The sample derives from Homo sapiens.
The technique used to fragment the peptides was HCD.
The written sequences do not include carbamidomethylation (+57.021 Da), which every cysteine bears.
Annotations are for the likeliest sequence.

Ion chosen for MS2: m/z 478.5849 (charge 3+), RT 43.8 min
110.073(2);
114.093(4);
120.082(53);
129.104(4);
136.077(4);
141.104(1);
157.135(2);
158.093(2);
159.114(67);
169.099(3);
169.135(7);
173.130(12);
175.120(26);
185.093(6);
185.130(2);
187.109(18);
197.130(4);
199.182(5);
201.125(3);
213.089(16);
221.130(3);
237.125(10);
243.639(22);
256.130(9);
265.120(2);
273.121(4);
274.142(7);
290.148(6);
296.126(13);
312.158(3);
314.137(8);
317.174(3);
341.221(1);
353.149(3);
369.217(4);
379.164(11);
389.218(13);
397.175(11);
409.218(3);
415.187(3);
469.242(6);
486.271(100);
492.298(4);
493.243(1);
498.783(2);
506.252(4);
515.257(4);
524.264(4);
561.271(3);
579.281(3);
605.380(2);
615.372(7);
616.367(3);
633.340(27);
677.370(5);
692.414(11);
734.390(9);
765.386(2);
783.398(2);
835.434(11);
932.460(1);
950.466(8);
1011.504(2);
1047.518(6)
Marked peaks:
* 175.120 = y1 +R
* 290.148 = y2 +D
* 389.218 = y3 +V
* 486.271 = y4 +P
* 243.639 = y4++
* 633.340 = y5 +F
* 317.174 = y5++
* 734.390 = y6 +T
* 835.434 = y7 +T
* 950.466 = y8 +D
* 1047.518 = y9 +P
* 524.264 = y9++
* 187.109 = b2 +SV
* 274.142 = b3 +S
* 158.093 = y1-NH3
* 273.121 = y2-NH3
* 469.242 = y4-NH3
* 409.218 = y7-H2O++
* 932.460 = y8-H2O
* 515.257 = y9-H2O++
* 169.099 = b2-H2O
* 256.130 = b3-H2O
* 369.217 = b4-H2O
* 783.398 = b8-H2O
* 159.114 = a2
* 169.135 = internal PV-CO
* 173.130 = internal SL-CO
* 185.093 = internal PD-CO
* 197.130 = internal PV
* 201.125 = internal SL
* 213.089 = internal PD
* 296.126 = internal PDT-H2O
* 312.158 = internal PVD
* 314.137 = internal PDT
* 415.187 = internal PDTT
* 120.082 = immonium F
Suggested sequence: SVSLPDTTFPVDR
Probability correct: 99%
Matched intensity: 81%
Cleavages seen: 11 of 12
Taxon: Homo sapiens
Precursor neutral mass: 1432.733 Da
Order not fixed by the main ion series: S1-V2